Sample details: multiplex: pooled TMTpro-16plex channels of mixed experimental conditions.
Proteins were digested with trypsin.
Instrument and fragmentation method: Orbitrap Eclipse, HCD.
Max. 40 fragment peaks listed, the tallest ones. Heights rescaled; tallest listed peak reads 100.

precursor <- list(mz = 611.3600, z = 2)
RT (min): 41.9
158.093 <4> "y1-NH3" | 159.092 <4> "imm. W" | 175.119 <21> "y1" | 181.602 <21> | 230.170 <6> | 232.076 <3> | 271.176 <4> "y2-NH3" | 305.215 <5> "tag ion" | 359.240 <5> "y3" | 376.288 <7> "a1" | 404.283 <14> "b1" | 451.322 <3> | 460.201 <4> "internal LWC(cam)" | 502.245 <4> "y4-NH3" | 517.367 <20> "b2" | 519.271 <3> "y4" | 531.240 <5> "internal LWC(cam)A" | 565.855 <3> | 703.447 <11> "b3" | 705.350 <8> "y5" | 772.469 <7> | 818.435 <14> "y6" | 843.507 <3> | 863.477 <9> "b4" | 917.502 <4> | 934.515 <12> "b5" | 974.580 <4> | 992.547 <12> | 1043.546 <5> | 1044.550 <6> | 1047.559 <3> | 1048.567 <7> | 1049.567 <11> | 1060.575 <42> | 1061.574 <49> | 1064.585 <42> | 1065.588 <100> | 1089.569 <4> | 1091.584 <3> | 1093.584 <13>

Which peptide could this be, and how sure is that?
1. (tmtpro)-VLWC(cam)ALR | 99%